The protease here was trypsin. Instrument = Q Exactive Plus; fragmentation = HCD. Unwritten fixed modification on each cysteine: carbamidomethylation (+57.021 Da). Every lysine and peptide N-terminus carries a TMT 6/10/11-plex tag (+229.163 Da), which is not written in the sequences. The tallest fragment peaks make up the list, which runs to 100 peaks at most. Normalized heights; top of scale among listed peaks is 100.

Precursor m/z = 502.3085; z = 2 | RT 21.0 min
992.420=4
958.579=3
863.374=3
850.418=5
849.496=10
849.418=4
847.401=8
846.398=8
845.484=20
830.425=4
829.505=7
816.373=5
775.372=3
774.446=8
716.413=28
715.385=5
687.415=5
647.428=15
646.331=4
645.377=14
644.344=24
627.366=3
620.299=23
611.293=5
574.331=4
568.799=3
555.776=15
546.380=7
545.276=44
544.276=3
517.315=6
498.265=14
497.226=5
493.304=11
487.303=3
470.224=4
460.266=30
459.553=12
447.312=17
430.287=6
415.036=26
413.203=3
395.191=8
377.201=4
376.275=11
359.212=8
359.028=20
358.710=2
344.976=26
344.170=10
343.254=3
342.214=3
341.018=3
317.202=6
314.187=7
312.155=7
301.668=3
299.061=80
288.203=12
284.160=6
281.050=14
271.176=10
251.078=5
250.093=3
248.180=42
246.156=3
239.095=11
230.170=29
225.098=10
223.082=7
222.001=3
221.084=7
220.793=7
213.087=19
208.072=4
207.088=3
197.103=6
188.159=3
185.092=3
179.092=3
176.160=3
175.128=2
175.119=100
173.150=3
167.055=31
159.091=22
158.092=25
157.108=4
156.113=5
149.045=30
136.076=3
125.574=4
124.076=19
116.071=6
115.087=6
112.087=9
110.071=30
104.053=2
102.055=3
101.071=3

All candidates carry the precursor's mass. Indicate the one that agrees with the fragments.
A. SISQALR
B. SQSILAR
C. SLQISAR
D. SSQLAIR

Best fit: A

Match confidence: confident
Peak assignments: 175.12: y1+ | 288.20: y2+ | 487.30: y4+ | 574.33: y5+ | 687.42: y6+ | 317.20: b1+ | 430.29: b2+ | 517.32: b3+ | 645.38: b4+ | 716.41: b5+ | 829.51: b6+ | 157.11: y1-H2O+ | 158.09: y1-NH3+ | 271.18: y2-NH3+ | 342.21: y3-NH3+ | 627.37: b4-H2O+ | 493.30: precursor-H2O++ | 101.07: imm. Q | 112.09: imm. R-NH3 | 230.17: intact tag